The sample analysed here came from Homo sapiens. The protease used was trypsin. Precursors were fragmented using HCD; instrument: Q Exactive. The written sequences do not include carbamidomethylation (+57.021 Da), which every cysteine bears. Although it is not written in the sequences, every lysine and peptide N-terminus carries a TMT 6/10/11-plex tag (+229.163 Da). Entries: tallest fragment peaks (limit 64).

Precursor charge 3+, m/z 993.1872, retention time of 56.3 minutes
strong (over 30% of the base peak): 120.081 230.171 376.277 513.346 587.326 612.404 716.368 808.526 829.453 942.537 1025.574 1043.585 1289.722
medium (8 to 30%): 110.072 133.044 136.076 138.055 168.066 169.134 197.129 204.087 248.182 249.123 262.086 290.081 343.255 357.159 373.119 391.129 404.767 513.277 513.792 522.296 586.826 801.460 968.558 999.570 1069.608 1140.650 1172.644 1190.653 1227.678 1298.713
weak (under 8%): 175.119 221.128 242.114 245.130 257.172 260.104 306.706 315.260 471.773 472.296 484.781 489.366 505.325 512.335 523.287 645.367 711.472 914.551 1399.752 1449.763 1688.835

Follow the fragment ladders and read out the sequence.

Precursor record: m/z 993.1872 | charge 3+ | neutral mass 2976.540 Da.

Reading the y ions from the C-terminus, with water plus a proton (19.018) as the start:
y1 376.277: +357.259 = K(+229.16)
y3 612.404: +236.127 = possibly H + V
y4 711.472: +99.068 = V
y5 808.526: +97.054 = P
y6 968.558: +160.032 = C(+57.02)
y7 1069.608: +101.050 = T
y8 1140.650: +71.042 = A
y9 1227.678: +87.028 = S
y10 1298.713: +71.035 = A
y11 1399.752: +101.039 = T
y13 1688.835: +289.083 = possibly C(+57.02) + E
Delta (MH+ - last y): 1288.71 = a gap (residues unknown)

The b ladder begins at 1.007 (a proton) and is read from the N-terminus:
b1 343.255: +342.248 = L/I with the terminal +229.16
b2 472.296: +129.041 = E
b3 587.326: +115.030 = D
b4 716.368: +129.042 = E
b5 829.453: +113.085 = L/I
b6 942.537: +113.084 = L/I
b7 1043.585: +101.048 = T
b8 1190.653: +147.068 = F
b9 1289.722: +99.069 = V
b10 1449.763: +160.041 = C(+57.02)

From b 1449.763, y 1399.752 and the neutral mass: 129.04 = E

These steps get as far as LEDELLTFVCETASATCPV<gap 236.127>K, leaving the gaps open. L stands for leucine or isoleucine, which have the same mass.

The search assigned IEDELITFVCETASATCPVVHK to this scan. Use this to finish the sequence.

VH weighs 236.127, for the gap of 236.127.
Calculated mass 2976.534 Da; observed 2976.540 Da.

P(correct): 99%
Fragment ions: {"y1 +K": 376.277, "y2++ +H": 257.172, "y3 +V": 612.404, "y3++": 306.706, "y4 +V": 711.472, "y5 +P": 808.526, "y5++": 404.767, "y6 +C": 968.558, "y6++": 484.781, "y7 +T": 1069.608, "y8 +A": 1140.650, "y9 +S": 1227.678, "y10 +A": 1298.713, "y11 +T": 1399.752, "y13 +CE": 1688.835, "b1 +I": 343.255, "b2 +E": 472.296, "b3 +D": 587.326, "b4 +E": 716.368, "b5 +L": 829.453, "b6 +I": 942.537, "b7 +T": 1043.585, "b8 +F": 1190.653, "b9 +V": 1289.722, "b10 +C": 1449.763, "b7-H2O": 1025.574, "b8-H2O": 1172.644, "a1": 315.260, "a5": 801.460, "internal PV-CO": 169.134, "internal PV": 197.129, "internal TF-CO": 221.128, "internal TF": 249.123, "internal TC": 262.086, "internal CE": 290.081, "internal CPV": 357.159, "internal CET-H2O": 373.119, "internal CET": 391.129, "imm. H": 110.072, "imm. F": 120.081, "imm. C(cam)": 133.044, "cleaved tag": 230.171}